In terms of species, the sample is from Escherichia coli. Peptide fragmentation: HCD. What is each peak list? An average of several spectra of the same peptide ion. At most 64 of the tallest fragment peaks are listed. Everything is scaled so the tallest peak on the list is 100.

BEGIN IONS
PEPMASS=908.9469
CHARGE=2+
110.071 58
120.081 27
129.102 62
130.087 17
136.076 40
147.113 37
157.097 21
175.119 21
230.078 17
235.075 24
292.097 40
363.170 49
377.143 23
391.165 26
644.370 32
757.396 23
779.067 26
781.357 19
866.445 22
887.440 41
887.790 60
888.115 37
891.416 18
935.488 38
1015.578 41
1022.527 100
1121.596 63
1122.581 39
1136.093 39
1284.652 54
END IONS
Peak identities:
mz,ion
120.081,imm F
129.102,a2
130.087,y1-NH3
136.076,imm Y
147.113,y1
157.097,b2
230.078,internal ND
377.143,internal NDF
644.370,y6
935.488,y8
1022.527,y9
1121.596,y10
1122.581,y10 iso1
1284.652,y11
Leading candidate: GVNDFYVSYQGQQALK
Chance of being right: 0.90
Formula: C82H121N21O26 | Intensity explained: 51% | Residues the ladder does not order: G1-V2, N3-F5, Y9-Q10, G11-L15